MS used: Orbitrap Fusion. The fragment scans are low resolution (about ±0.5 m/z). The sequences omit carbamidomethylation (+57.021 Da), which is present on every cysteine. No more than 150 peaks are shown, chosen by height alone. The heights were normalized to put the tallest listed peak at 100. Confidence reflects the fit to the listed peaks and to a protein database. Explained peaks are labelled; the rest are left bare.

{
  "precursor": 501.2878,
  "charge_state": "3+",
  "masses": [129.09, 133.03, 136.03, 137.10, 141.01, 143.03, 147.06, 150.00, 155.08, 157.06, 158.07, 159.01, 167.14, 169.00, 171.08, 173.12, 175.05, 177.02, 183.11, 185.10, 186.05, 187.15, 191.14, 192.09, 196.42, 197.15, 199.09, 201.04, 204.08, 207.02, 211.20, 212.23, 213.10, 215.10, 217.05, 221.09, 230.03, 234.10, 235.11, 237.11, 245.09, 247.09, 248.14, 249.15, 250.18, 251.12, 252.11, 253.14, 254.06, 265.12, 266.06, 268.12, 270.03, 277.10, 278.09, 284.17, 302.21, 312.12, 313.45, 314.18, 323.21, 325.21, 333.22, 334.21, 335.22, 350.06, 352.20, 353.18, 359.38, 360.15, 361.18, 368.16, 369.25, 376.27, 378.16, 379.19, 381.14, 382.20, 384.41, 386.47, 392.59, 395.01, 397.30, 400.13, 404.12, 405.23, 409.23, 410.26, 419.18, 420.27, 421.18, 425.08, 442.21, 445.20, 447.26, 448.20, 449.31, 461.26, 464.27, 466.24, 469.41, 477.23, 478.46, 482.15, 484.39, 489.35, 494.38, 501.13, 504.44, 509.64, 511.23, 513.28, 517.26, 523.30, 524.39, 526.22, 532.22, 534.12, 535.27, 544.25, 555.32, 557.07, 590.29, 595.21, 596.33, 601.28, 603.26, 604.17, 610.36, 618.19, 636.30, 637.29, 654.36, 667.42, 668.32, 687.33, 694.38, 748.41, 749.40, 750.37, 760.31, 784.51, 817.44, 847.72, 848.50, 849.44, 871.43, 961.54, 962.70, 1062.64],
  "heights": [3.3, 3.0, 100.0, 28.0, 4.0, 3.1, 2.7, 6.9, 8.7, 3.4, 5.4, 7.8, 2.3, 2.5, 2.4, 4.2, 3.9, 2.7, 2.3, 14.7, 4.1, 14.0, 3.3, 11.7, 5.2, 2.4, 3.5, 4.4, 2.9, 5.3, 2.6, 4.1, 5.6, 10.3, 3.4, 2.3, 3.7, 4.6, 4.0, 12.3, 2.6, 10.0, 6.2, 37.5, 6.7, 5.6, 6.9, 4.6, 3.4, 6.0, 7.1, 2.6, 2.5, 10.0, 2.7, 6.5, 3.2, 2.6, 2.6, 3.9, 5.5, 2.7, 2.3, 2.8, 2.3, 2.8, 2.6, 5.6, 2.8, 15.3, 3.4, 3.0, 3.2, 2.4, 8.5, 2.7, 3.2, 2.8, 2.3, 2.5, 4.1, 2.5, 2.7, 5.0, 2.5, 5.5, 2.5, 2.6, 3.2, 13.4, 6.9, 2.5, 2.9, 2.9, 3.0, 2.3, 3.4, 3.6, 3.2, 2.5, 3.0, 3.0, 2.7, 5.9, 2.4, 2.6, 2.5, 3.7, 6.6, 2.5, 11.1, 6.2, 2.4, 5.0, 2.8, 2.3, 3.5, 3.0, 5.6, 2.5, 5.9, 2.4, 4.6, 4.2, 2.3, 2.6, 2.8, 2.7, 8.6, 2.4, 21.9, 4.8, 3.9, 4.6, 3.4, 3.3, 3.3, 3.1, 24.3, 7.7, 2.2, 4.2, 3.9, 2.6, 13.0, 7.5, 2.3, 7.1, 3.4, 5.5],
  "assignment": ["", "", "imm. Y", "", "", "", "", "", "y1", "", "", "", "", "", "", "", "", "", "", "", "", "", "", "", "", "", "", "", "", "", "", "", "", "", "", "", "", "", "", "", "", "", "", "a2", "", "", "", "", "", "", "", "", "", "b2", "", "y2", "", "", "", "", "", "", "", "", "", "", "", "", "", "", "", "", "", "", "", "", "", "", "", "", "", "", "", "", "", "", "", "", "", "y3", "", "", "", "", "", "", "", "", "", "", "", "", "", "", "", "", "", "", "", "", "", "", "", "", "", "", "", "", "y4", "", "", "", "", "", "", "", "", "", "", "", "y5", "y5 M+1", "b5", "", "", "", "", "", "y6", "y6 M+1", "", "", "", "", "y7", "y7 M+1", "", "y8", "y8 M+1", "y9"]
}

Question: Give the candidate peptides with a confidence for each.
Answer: YLYTLVITDK[Label:13C(6)15N(2)]EK[Label:13C(6)15N(2)]
P(correct): 99%

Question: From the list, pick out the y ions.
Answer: y1, y2, y3, y4, y5, y6, y7, y8 and y9.

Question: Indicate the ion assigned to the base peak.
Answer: At m/z 136.03 the ion is imm. Y, which denotes the immonium ion of tyrosine.

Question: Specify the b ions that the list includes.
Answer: b2 and b5.

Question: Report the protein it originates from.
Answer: Large ribosomal subunit protein eL38 (RPL38, P63173), residues 41 to 52.